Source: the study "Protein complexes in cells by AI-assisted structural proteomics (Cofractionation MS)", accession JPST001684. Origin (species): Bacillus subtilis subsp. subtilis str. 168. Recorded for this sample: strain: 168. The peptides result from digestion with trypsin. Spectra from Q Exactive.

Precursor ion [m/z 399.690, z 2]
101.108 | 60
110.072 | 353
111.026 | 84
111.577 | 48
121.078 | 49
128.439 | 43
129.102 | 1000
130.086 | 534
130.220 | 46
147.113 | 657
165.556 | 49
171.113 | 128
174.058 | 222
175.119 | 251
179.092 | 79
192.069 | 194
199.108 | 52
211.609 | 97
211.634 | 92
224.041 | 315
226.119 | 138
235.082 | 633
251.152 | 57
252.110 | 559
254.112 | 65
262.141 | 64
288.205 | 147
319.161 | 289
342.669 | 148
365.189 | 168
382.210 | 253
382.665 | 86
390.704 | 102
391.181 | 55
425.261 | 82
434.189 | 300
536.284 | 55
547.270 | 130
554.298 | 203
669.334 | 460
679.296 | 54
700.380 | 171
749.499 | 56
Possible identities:
1) NHLN[Deamidated]GDK [secure, 99%]
Modified residues: deamidation on N4; Calculated mass: 797.3668 Da; Explained intensity: 58%; Protein: Queuine tRNA-ribosyltransferase (tgt, O32053); Location: 120-126; Organism: Bacillus subtilis; Observed mass: 797.365 Da
Interpreted peaks:
y1 147.113
y2 262.141
y3 319.161
y4 434.189
y5 547.270
y6++ 342.669
b2 252.110
b3 365.189
y1-H2O 129.102
y1-NH3 130.086
b2-NH3 235.082
p-NH3++ 391.181
internal-HL 251.152
imm(K) 101.108
imm(H) 110.072